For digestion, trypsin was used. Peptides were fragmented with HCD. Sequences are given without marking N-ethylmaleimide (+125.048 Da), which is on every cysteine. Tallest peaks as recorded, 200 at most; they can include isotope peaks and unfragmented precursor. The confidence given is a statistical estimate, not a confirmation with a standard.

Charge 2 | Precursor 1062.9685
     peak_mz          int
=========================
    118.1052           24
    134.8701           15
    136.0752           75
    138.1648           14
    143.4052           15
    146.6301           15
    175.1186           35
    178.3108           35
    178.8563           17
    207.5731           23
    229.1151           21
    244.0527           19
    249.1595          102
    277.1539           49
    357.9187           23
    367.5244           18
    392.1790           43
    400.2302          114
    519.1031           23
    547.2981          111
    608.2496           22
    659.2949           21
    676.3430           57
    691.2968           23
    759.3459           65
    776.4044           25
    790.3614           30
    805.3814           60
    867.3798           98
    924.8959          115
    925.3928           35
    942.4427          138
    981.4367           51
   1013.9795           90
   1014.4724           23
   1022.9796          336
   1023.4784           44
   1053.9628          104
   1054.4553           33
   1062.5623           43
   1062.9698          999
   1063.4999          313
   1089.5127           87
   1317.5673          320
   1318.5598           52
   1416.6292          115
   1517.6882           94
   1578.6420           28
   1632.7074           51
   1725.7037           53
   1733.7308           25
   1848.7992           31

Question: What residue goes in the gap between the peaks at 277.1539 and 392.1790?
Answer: gap=115.0251; residue=aspartate (D); residue mass=115.0269

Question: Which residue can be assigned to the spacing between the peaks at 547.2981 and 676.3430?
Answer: Gap of 129.0449 observed, consistent with residue mass 129.0426 for glutamate (E).

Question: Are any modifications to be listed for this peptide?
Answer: No, none.

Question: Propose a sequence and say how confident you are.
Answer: YLDTDTVCFHEEFPQR
How sure: 99%
Next best: n/a

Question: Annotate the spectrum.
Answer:
- 136.0752: imm(Y)
- 175.1186: y1
- 249.1595: a2
- 277.1539: b2
- 392.1790: b3
- 400.2302: y3
- 547.2981: y4
- 608.2496: b5
- 659.2949: y9 2+
- 676.3430: y5
- 691.2968: b6-H2O
- 759.3459: y11 2+
- 790.3614: b7-H2O
- 805.3814: y6
- 867.3798: y13 2+
- 924.8959: y14 2+
- 925.3928: y14 2+ isotope
- 942.4427: y7
- 981.4367: y15 2+
- 1053.9628: prec-H2O 2+
- 1054.4553: prec-H2O 2+ isotope
- 1062.9698: prec 2+
- 1089.5127: y8
- 1317.5673: y9
- 1318.5598: y9 isotope
- 1416.6292: y10
- 1517.6882: y11
- 1578.6420: b12
- 1632.7074: y12
- 1725.7037: b13
- 1848.7992: y14